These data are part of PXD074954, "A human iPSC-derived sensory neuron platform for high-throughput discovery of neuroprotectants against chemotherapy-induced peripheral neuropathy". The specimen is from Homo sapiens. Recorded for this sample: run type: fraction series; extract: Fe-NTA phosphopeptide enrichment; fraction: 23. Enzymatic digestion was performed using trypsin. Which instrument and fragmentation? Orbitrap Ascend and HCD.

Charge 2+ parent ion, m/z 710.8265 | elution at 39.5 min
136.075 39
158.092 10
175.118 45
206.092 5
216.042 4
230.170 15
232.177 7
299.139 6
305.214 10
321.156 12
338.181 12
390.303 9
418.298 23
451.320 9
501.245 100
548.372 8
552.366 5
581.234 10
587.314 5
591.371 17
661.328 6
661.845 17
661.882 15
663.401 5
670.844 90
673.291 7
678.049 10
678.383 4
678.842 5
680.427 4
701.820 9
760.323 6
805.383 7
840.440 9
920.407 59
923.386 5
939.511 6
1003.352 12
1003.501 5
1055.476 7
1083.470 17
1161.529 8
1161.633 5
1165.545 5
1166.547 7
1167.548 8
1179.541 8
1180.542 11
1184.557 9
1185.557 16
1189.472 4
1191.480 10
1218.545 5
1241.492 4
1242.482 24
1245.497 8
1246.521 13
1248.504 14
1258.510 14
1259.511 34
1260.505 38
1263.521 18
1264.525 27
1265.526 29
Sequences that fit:
1. (tmtpro)-IY(ph)SGDYYR	80%
2. (tmtpro)-LY(ph)SGDYYR	20%
Mass alone cannot separate the I and L versions.
Neutral mass: 1419.638 Da
Fragment assignments under the best match: y1 +R at 175.118 | y2 +Y at 338.181 | y3 +Y at 501.245 | y5 +GD at 673.291 | y6 +S at 760.323 | y7 +Y(ph) at 1003.352 | b1 +(tmtpro)-I at 418.298 | b2 +Y(ph) at 661.328 | b4 +SG at 805.383 | b5 +D at 920.407 | b6 +Y at 1083.470 | y1-NH3 at 158.092 | y2-NH3 at 321.156 | a1 at 390.303 | a6 at 1055.476 | p-H2O 2+ at 701.820 | Y immonium at 136.075 | Y(ph) immonium at 216.042 | whole tag at 305.214